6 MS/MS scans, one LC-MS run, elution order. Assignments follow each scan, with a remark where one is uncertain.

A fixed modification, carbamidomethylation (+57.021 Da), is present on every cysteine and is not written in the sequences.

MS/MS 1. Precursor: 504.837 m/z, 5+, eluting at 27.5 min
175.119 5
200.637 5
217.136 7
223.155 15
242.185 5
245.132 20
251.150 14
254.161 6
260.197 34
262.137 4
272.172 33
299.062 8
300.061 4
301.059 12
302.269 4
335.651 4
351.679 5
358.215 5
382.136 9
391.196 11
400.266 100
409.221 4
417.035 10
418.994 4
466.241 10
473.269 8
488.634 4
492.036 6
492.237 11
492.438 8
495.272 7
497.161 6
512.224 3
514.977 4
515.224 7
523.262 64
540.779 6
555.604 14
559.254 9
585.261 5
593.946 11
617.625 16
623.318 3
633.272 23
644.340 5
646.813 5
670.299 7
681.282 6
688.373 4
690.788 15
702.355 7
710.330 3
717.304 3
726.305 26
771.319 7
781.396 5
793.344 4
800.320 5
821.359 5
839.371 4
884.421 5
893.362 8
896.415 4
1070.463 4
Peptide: HIGTGGM(+15.99)ADTRDPDALDHEDPRK
Confidence: firm
Order taken from the database: H1-I2, G3-T4, T10-D12, P13-D14, A15-L16, E19-D20, P21-K23
Peak annotations:
175.119 5 none
200.637 5 y3^2
217.136 7 none
223.155 15 a2
242.185 5 none
245.132 20 none
251.150 14 b2
254.161 6 int PR
260.197 34 none
262.137 4 b6^2
272.172 33 none
299.062 8 none
300.061 4 none
301.059 12 none
302.269 4 none
335.651 4 b7^2
351.679 5 none
358.215 5 none
382.136 9 int DHE
391.196 11 y6^2
400.266 100 y3
409.221 4 b4
417.035 10 none
418.994 4 none
466.241 10 b5
473.269 8 none
488.634 4 none
492.036 6 precursor-CH4SO^5
492.237 11 precursor-CH4SO^5 13C
492.438 8 precursor-CH4SO^5 13C2
495.272 7 none
497.161 6 int DHED
512.224 3 none
514.977 4 none
515.224 7 none
523.262 64 b6
540.779 6 y9^2
555.604 14 y14^3
559.254 9 none
585.261 5 none
593.946 11 y15^3
617.625 16 y16^3
623.318 3 none
633.272 23 none
644.340 5 y5
646.813 5 y11^2
670.299 7 b7
681.282 6 none
688.373 4 none
690.788 15 none
702.355 7 none
710.330 3 none
717.304 3 none
726.305 26 none
771.319 7 none
781.396 5 y6
793.344 4 none
800.320 5 none
821.359 5 none
839.371 4 none
884.421 5 none
893.362 8 none
896.415 4 y7
1070.463 4 none

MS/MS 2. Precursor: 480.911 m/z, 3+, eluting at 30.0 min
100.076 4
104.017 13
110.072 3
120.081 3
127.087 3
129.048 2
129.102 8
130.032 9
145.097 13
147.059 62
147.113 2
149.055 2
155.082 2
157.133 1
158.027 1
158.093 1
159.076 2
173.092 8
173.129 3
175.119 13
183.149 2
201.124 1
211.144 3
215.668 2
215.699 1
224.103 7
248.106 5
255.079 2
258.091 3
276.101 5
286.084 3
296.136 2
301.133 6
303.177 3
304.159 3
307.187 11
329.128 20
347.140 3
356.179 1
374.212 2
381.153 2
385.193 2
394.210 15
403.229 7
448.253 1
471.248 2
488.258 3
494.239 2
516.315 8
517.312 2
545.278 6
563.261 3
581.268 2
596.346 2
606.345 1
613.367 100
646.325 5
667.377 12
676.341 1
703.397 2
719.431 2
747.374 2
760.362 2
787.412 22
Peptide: GGHELSLTTGNAGAR
Confidence: good
From protein: Copper/zinc superoxide dismutase (putative, D7FM93)
Order taken from the database: G1-E4, G13-A14
Peak annotations:
100.076 4 none
104.017 13 none
110.072 3 immonium H
120.081 3 none
127.087 3 none
129.048 2 none
129.102 8 none
130.032 9 none
145.097 13 none
147.059 62 none
147.113 2 none
149.055 2 none
155.082 2 none
157.133 1 none
158.027 1 none
158.093 1 y1-NH3
159.076 2 none
173.092 8 none
173.129 3 none
175.119 13 y1
183.149 2 none
201.124 1 none
211.144 3 none
215.668 2 none
215.699 1 none
224.103 7 none
248.106 5 none
255.079 2 none
258.091 3 none
276.101 5 none
286.084 3 none
296.136 2 none
301.133 6 none
303.177 3 y3
304.159 3 none
307.187 11 none
329.128 20 none
347.140 3 none
356.179 1 none
374.212 2 y4
381.153 2 b4
385.193 2 none
394.210 15 none
403.229 7 none
448.253 1 none
471.248 2 none
488.258 3 y5
494.239 2 b5
516.315 8 none
517.312 2 none
545.278 6 y6
563.261 3 b6-H2O
581.268 2 b6
596.346 2 none
606.345 1 none
613.367 100 none
646.325 5 y7
667.377 12 none
676.341 1 b7-H2O
703.397 2 none
719.431 2 none
747.374 2 y8
760.362 2 none
787.412 22 none

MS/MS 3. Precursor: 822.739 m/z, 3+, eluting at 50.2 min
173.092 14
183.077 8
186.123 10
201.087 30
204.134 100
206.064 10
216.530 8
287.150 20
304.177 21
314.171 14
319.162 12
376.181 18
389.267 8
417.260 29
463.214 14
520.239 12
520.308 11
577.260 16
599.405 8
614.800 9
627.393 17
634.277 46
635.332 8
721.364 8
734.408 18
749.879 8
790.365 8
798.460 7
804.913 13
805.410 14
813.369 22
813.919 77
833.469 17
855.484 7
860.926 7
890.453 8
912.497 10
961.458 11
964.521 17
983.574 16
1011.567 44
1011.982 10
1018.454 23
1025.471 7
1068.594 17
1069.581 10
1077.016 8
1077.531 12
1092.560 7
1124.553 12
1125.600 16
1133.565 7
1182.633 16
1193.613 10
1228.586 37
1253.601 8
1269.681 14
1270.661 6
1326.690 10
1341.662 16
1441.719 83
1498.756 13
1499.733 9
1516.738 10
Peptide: EALMTTVHAM(+15.99)TATQMVVDGTSKK
Confidence: fair
Alternative assignments: EALM(+15.99)TTVHAMTATQMVVDGTSKK (speculative)
Too few site-determining ions to place the modification firmly.
From protein: Glyceraldehyde-3-phosphate dehydrogenase (GAP, D7FSU9)
Peak annotations, taking the likeliest candidate:
173.092 14 a2
183.077 8 b2-H2O
186.123 10 none
201.087 30 b2
204.134 100 none
206.064 10 none
216.530 8 none
287.150 20 none
304.177 21 none
314.171 14 b3
319.162 12 none
376.181 18 none
389.267 8 none
417.260 29 none
463.214 14 none
520.239 12 none
520.308 11 y5
577.260 16 none
599.405 8 none
614.800 9 none
627.393 17 none
634.277 46 none
635.332 8 y6
721.364 8 none
734.408 18 y7
749.879 8 none
790.365 8 none
798.460 7 none
804.913 13 none
805.410 14 none
813.369 22 none
813.919 77 none
833.469 17 y8
855.484 7 none
860.926 7 y16^2
890.453 8 none
912.497 10 none
961.458 11 none
964.521 17 y9
983.574 16 none
1011.567 44 none
1011.982 10 none
1018.454 23 none
1025.471 7 none
1068.594 17 none
1069.581 10 none
1077.016 8 y20^2
1077.531 12 none
1092.560 7 y10
1124.553 12 y21-H2O^2
1125.600 16 none
1133.565 7 y21^2
1182.633 16 none
1193.613 10 y11
1228.586 37 none
1253.601 8 none
1269.681 14 none
1270.661 6 none
1326.690 10 none
1341.662 16 none
1441.719 83 none
1498.756 13 none
1499.733 9 none
1516.738 10 none
Likely also present: FRIPLGGGGGVGGGSGDGK [z=2] - y2 204.134; b2 304.177; y3 319.162; y4 376.181; b3 417.260; y5 463.214; y6 520.239; y7 577.260; b5 627.393; y8 634.277; y10 790.365; b8 798.460; b9 855.484; b11 1011.567; y14 1018.454; b12 1068.594; b14 1182.633; y16 1228.586; b16 1326.690; b17 1441.719

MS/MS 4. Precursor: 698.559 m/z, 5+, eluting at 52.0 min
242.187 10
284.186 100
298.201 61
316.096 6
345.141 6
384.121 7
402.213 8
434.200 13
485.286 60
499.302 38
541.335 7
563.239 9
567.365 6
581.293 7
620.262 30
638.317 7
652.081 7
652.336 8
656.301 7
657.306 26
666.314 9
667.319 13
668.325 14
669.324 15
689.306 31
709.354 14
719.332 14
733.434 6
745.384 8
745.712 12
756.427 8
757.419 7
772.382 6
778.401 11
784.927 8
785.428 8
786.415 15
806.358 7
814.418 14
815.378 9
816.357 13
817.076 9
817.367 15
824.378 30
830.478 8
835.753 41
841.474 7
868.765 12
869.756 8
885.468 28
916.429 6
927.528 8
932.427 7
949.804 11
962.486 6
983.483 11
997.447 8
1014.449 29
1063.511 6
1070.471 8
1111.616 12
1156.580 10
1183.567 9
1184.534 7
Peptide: LKEAVTGGEVGDVHM(+15.99)MHIVSRDPSPPPVNYIK
Confidence: tentative
Alternative assignments: LKEAVTGGEVGDVHMM(+15.99)HIVSRDPSPPPVNYIK (tentative)
Too few site-determining ions to place the modification firmly.
From protein: Inositol 2-dehydrogenase (Esi_0022_0162, D8LIK6)
Peak annotations, taking the likeliest candidate:
242.187 10 b2
284.186 100 none
298.201 61 none
316.096 6 none
345.141 6 int TGGE
384.121 7 none
402.213 8 none
434.200 13 none
485.286 60 none
499.302 38 none
541.335 7 b5
563.239 9 none
567.365 6 none
581.293 7 none
620.262 30 none
638.317 7 none
652.081 7 none
652.336 8 none
656.301 7 none
657.306 26 none
666.314 9 none
667.319 13 none
668.325 14 none
669.324 15 none
689.306 31 none
709.354 14 none
719.332 14 none
733.434 6 none
745.384 8 y19^3
745.712 12 y19^3 13C
756.427 8 b8
757.419 7 none
772.382 6 none
778.401 11 y20^3
784.927 8 y14^2
785.428 8 y14^2 13C
786.415 15 none
806.358 7 none
814.418 14 none
815.378 9 none
816.357 13 none
817.076 9 none
817.367 15 none
824.378 30 none
830.478 8 y7
835.753 41 y22^3
841.474 7 y15^2
868.765 12 none
869.756 8 none
885.468 28 b9
916.429 6 none
927.528 8 y8
932.427 7 none
949.804 11 y26^3
962.486 6 none
983.483 11 y27^3
997.447 8 none
1014.449 29 none
1063.511 6 none
1070.471 8 none
1111.616 12 y10
1156.580 10 b12
1183.567 9 none
1184.534 7 none

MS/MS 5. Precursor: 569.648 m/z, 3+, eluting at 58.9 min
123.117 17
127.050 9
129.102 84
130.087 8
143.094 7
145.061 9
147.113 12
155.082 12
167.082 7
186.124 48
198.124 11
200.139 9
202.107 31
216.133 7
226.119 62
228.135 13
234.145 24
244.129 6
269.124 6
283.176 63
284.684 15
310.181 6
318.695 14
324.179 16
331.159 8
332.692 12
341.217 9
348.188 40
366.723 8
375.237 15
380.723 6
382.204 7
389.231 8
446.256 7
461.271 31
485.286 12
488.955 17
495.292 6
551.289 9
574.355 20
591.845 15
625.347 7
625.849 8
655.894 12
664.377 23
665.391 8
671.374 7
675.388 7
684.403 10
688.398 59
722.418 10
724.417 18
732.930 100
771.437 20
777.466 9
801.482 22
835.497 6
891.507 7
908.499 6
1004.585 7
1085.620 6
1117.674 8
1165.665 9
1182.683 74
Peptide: QMVVDIIHPGVANVSK
Confidence: good
From protein: 40S ribosomal protein S24 (Esi_0002_0192, D7FQ68)
Order taken from the database: Q1-M2, D5-I7, P9-V14
Peak annotations:
123.117 17 none
127.050 9 none
129.102 84 y1-H2O
130.087 8 y1-NH3
143.094 7 none
145.061 9 none
147.113 12 y1
155.082 12 none
167.082 7 none
186.124 48 none
198.124 11 none
200.139 9 none
202.107 31 none
216.133 7 y2-H2O
226.119 62 none
228.135 13 none
234.145 24 y2
244.129 6 none
269.124 6 none
283.176 63 none
284.684 15 none
310.181 6 none
318.695 14 none
324.179 16 none
331.159 8 none
332.692 12 none
341.217 9 none
348.188 40 none
366.723 8 none
375.237 15 none
380.723 6 none
382.204 7 none
389.231 8 none
446.256 7 none
461.271 31 none
485.286 12 none
488.955 17 none
495.292 6 none
551.289 9 none
574.355 20 none
591.845 15 none
625.347 7 y12^2
625.849 8 y12^2 13C
655.894 12 none
664.377 23 none
665.391 8 none
671.374 7 none
675.388 7 none
684.403 10 none
688.398 59 none
722.418 10 none
724.417 18 y14^2
732.930 100 none
771.437 20 y8
777.466 9 none
801.482 22 none
835.497 6 none
891.507 7 none
908.499 6 y9
1004.585 7 none
1085.620 6 none
1117.674 8 none
1165.665 9 none
1182.683 74 none
Likely also present: GSVPGKPGNLLNIINSK [z=3] - b2 145.061; b3 244.129; y3 348.188; y4 461.271; y5 574.355; y6 688.398; y7 801.482; y11 1182.683

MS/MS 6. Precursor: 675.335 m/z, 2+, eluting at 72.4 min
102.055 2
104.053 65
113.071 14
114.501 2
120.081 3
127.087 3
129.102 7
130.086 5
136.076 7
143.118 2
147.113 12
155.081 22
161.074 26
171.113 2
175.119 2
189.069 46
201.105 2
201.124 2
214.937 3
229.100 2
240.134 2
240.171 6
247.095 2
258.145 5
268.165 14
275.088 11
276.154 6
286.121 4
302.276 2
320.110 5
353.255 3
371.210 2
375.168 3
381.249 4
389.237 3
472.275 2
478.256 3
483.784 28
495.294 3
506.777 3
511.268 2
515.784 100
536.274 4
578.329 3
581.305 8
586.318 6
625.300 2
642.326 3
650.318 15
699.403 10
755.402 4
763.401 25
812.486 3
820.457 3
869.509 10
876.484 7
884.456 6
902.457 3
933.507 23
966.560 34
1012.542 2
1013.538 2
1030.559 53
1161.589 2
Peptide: GMMPGILNM(+15.99)LEK
Confidence: firm
From protein: ferredoxin--NADP(+) reductase (Esi_0112_0005, D8LCX8)
Order taken from the database: G1-M2
Peak annotations:
102.055 2 immonium E
104.053 65 immonium M
113.071 14 none
114.501 2 none
120.081 3 none
127.087 3 int PG-CO
129.102 7 y1-H2O
130.086 5 y1-NH3
136.076 7 none
143.118 2 int GI-CO
147.113 12 y1
155.081 22 int PG
161.074 26 a2
171.113 2 int GI
175.119 2 none
189.069 46 b2
201.105 2 int MP-CO
201.124 2 none
214.937 3 none
229.100 2 int MP
240.134 2 none
240.171 6 none
247.095 2 none
258.145 5 y2-H2O
268.165 14 int PGI
275.088 11 none
276.154 6 y2
286.121 4 int MPG
302.276 2 none
320.110 5 b3
353.255 3 none
371.210 2 none
375.168 3 int LNM(+15.99)
381.249 4 int PGIL
389.237 3 y3
472.275 2 y4-CH4SO
478.256 3 none
483.784 28 y9-CH4SO^2
495.294 3 int PGILN
506.777 3 y9-H2O^2
511.268 2 none
515.784 100 y9^2
536.274 4 y4
578.329 3 none
581.305 8 y10^2
586.318 6 y5-CH4SO
625.300 2 none
642.326 3 int PGILNM(+15.99)
650.318 15 y5
699.403 10 y6-CH4SO
755.402 4 none
763.401 25 y6
812.486 3 y7-CH4SO
820.457 3 none
869.509 10 y8-CH4SO
876.484 7 y7
884.456 6 none
902.457 3 none
933.507 23 y8
966.560 34 y9-CH4SO
1012.542 2 y9-H2O
1013.538 2 y9-NH3
1030.559 53 y9
1161.589 2 none

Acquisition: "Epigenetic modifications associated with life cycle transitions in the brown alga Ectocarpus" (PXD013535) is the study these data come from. Taxon: Ectocarpus siliculosus. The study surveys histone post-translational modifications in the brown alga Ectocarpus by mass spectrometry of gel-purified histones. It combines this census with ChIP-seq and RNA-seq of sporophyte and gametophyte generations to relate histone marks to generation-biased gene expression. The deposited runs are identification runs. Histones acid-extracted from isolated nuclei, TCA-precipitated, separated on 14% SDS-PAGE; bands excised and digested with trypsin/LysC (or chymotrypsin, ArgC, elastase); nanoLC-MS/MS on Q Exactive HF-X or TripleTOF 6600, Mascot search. Experimental condition: strain: Ec32; material: histones from isolated nuclei; extract: acid-extracted histones, SDS-PAGE gel band, protease digest. The digestion used trypsin. MS instrument: Q Exactive HF-X | fragmentation: HCD.